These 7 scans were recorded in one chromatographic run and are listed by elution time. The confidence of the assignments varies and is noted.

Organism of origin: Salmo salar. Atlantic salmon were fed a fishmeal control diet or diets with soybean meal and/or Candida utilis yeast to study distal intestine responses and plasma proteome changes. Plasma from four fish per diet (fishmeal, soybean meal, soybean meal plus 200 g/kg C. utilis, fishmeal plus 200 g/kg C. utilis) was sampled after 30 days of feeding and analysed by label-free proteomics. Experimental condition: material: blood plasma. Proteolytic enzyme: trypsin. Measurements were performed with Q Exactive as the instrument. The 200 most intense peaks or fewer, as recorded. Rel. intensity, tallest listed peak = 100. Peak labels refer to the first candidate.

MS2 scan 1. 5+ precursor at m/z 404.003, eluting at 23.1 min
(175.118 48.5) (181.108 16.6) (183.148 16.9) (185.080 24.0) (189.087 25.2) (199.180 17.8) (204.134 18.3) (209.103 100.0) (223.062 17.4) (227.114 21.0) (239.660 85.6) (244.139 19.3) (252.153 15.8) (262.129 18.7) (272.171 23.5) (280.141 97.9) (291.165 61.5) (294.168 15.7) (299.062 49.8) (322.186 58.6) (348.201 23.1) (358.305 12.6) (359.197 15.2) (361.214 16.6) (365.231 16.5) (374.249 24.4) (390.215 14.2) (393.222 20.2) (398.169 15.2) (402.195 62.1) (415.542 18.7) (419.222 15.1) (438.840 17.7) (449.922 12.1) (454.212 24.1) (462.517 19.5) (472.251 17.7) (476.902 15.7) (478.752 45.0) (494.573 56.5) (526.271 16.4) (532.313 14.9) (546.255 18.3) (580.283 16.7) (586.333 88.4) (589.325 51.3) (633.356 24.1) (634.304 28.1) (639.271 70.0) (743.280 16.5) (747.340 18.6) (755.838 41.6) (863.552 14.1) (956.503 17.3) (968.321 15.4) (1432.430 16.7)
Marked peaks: 280.141 b3, 402.195 y4-NH3, 291.165 y3, 322.186 internal AHL, 755.838 y14 2+, 634.304 y11 2+, 633.356 y6, 393.222 b4, 262.129 b3-H2O, 747.340 y14-NH3 2+, 204.134 y2, 580.283 b11 2+, 365.231 a4, 526.271 y9 2+, 419.222 y4, 532.313 y5
What it could be:
#1 AAHLLGGETDH[Carbamidomethyl]SHTLQSGK (45%)
#2 AAHLLGGETDHSH[Carbamidomethyl]TLQSGK (30%)
Positional isomers that this scan does not fully resolve.
Measured neutral mass: 2014.979 Da

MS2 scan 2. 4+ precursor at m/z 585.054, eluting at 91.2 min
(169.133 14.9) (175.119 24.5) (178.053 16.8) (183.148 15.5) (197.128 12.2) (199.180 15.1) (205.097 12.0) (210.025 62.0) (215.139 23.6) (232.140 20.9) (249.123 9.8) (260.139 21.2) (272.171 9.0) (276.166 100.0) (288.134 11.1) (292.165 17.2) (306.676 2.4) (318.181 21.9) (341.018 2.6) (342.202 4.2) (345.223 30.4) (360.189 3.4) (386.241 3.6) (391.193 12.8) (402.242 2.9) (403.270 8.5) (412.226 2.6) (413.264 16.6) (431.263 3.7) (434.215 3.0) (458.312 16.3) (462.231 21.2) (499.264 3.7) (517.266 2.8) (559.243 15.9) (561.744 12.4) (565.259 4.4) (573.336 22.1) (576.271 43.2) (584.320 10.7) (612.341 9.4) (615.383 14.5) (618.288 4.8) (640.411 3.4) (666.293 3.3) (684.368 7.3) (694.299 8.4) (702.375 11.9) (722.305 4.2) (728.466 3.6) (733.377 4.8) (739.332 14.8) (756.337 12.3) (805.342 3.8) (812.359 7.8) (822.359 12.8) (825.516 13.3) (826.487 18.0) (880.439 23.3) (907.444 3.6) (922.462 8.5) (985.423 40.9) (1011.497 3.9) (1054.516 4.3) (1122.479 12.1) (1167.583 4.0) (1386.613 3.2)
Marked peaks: 276.166 y2, 576.271 y5, 175.119 y1, 318.181 b3, 462.231 y4, 559.243 y5-NH3, 739.332 y6, 391.193 y3, 205.097 b2, 403.270 a4, 722.305 y6-NH3, 342.202 internal LLD, 431.263 b4
What it could be:
#1 FGILLDYKKGEVSFYNADTR selected as M+1 (90%)
Formula: C108H162N26O32; Explained intensity: 31%; Source protein: Leucine-rich repeat-containing protein DDB_G0290503 isoform X1 (LOC106569441, A0ABM3CUI0); Measured neutral mass: 2336.187 Da (M+1 peak); Order not fixed by the main ion series: F1-G2, L5-F14

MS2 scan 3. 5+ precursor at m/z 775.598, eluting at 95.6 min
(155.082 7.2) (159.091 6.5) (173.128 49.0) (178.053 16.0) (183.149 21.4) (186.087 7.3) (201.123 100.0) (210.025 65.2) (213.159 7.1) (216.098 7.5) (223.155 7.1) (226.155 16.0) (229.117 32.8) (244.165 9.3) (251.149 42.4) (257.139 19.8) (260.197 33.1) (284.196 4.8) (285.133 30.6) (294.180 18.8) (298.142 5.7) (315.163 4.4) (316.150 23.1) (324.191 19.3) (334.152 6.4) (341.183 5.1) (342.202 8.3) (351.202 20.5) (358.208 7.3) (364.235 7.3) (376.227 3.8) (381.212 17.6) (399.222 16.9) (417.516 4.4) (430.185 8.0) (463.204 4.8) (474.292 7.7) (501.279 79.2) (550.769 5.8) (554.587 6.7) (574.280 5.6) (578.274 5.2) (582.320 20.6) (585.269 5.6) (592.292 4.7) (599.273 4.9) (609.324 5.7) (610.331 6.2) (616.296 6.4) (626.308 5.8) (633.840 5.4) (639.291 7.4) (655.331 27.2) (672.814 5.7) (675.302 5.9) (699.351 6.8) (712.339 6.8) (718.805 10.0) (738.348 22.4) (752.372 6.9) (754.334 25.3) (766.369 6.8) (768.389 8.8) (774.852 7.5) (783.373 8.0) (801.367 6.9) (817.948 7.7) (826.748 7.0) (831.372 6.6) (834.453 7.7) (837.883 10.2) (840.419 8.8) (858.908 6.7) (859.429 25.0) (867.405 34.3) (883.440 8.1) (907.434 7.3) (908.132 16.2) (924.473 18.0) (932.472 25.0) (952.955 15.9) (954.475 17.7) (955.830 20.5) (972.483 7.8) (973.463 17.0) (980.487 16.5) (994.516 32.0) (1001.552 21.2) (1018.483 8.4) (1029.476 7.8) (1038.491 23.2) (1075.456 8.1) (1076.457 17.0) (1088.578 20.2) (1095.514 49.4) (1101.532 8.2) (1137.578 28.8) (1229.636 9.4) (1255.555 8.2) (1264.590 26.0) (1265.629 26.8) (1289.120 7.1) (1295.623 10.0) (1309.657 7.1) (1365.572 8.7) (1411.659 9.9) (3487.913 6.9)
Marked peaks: 201.123 a2, 260.197 y2, 229.117 b2, 1137.578 y10, 324.191 b3-H2O, 381.212 b4-H2O, 399.222 b4, 908.132 y23 3+, 342.202 b3, 1029.476 b19-NH3 2+, 834.453 y15-H2O 2+, 474.292 y4, 610.331 b6-H2O 13C, 609.324 b6-H2O
What it could be:
#1 EVLGVEGPIDAAFVC[Carbamidomethyl]QDHHIAHVIKGQTVYDVDLK selected as M+1 (55%)
Measured neutral mass: 3872.954 Da (M+1 peak)

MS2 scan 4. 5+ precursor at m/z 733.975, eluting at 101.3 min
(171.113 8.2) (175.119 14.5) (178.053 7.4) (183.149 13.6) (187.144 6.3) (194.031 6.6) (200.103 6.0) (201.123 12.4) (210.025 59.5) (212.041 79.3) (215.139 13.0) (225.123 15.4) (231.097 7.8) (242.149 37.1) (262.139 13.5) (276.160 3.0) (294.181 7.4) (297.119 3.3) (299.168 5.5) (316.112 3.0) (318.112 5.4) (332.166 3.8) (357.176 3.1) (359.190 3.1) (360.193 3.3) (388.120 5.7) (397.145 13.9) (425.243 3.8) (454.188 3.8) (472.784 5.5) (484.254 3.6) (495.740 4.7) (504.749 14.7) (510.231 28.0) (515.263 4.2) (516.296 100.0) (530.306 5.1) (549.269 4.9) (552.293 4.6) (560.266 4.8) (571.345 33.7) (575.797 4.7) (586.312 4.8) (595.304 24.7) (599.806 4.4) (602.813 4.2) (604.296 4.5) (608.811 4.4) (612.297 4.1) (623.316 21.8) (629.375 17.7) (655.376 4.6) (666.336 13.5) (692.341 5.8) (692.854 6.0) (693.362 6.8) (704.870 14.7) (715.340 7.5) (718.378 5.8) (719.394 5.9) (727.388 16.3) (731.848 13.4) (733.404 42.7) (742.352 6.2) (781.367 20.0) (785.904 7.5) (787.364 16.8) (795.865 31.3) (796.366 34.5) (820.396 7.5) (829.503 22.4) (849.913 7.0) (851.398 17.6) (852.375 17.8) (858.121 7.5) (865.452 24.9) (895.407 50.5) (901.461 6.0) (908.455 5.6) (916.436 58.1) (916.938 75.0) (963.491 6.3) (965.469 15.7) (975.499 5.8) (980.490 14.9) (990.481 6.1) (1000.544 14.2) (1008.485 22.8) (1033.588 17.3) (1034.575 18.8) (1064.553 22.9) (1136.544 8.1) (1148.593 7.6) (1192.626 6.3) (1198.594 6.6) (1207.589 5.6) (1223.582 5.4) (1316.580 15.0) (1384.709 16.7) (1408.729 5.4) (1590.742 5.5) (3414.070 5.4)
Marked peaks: 510.231 b4, 623.316 b5, 704.870 y12 2+, 397.145 b3, 1148.593 y20 2+, 820.396 b7-H2O, 858.121 y22 3+, 1198.594 y10, 692.341 b6-H2O, 1408.729 y12, 599.806 y10 2+, 484.254 y4, 276.160 y2
What it could be:
#1 [Carbamyl]-SHELISQAQGYLEEGKTEITPLTDKIQEHAEK (30%)
Measured neutral mass: 3664.839 Da

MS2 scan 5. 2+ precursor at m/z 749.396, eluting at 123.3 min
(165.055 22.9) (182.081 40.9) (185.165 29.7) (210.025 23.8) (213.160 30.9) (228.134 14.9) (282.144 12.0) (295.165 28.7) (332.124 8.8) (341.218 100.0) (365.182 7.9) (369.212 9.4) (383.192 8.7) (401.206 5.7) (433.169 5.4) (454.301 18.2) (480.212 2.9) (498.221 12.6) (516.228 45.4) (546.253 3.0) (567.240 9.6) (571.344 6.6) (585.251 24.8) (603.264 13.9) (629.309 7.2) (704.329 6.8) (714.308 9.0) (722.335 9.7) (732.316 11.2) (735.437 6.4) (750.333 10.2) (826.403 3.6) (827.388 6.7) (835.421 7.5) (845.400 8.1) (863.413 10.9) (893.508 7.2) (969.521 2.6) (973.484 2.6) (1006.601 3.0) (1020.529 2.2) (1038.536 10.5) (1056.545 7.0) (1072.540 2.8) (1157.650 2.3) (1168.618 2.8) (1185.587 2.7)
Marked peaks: 341.218 b3, 516.228 internal PTTTD, 182.081 y1, 213.160 b2, 185.165 a2, 295.165 y2, 454.301 b4, 228.134 internal VQ, 603.264 internal PTTTDS, 1038.536 b10-H2O, 1056.545 b10, 735.437 b7-H2O, 969.521 b9
What it could be:
#1 LVQLPTTTDSFLY (99%)
Formula: C70H108N14O22; Explained intensity: 55%; Measured neutral mass: 1496.777 Da; Termini: one end was not made by the enzyme; Order not fixed by the main ion series: L1-V2, P5-D9

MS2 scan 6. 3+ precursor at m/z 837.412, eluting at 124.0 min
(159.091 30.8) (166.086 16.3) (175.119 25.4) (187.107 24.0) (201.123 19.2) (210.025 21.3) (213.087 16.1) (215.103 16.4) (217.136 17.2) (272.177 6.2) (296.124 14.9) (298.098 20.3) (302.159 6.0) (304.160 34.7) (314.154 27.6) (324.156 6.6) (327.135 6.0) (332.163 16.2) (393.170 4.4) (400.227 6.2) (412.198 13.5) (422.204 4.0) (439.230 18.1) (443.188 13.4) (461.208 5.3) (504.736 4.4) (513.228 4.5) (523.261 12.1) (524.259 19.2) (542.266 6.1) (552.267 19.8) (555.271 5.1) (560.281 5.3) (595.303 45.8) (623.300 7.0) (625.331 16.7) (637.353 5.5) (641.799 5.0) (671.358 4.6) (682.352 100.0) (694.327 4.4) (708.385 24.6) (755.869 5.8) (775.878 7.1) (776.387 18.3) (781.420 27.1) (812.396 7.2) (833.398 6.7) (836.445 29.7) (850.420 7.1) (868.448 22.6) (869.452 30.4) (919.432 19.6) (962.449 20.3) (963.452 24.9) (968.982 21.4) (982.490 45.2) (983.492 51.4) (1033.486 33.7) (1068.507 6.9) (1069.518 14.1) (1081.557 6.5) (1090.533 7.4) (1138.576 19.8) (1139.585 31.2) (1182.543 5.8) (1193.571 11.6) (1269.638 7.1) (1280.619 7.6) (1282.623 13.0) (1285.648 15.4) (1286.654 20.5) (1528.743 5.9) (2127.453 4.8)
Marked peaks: 682.352 y6, 983.492 y9 13C, 982.490 y9, 304.160 y5-H2O 2+, 1033.486 y20 2+, 314.154 b3-H2O, 781.420 y7, 175.119 y1, 187.107 internal SV, 868.448 y8, 968.982 y19 2+, 1286.654 y12 13C, 1138.576 y11, 919.432 y18 2+, 201.123 b2, 439.230 y3, 625.331 y5, 332.163 b3, 1285.648 y12, 833.398 y16 2+, 1081.557 y10, 1528.743 b15, 461.208 internal SMIE, 422.204 y3-NH3
What it could be:
#1 LSMIEVATDGSVFGVNSVGSVYTR + a sodium ion in place of a proton (+21.982 Da) (site open) (90%)
Measured neutral mass: 2509.214 Da

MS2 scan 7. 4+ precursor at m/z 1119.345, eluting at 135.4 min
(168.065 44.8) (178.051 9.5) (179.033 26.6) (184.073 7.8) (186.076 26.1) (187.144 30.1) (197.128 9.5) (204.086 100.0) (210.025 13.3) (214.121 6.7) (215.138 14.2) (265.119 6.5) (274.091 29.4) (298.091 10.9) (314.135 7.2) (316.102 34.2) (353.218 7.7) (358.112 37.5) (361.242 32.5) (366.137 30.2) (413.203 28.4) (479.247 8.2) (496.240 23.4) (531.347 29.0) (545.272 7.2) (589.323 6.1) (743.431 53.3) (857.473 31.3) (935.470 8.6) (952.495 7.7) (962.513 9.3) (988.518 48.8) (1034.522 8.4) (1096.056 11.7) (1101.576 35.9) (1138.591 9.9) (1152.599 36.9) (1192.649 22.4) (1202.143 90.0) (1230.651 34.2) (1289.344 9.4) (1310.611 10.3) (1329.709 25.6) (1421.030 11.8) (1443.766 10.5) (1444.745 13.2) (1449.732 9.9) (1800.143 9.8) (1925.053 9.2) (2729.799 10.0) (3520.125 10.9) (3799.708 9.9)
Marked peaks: 1202.143 b21 2+, 743.431 y7, 988.518 y9, 1152.599 b20 2+, 1101.576 y10, 1230.651 y11, 361.242 y3, 857.473 y8, 187.144 a2, 531.347 y5, 413.203 internal PVTD, 1329.709 y12, 215.138 b2, 1444.745 y27 2+, 1096.056 b19 2+, 1443.766 y13, 1449.732 b26-H2O 2+, 197.128 b2-H2O, 479.247 b4, 314.135 internal PES, 265.119 internal YT
What it could be:
#1 TIYTPESKVFYRVFSLN[Deamidated]SGLVPVTDTINVEIMNPDGITLK selected as M+2 (90%)
Formula: C204H323N47O63S; Explained intensity: 50%; Source protein: Complement C3 isoform X1 (LOC106564830, A0A1S3L7F1); Measured neutral mass: 4473.351 Da (M+2 peak); Order not fixed by the main ion series: T1-I2, Y3-T4, P5-V13, F14-G19, P22-I27, P34-D35, G36-I37, T38-K40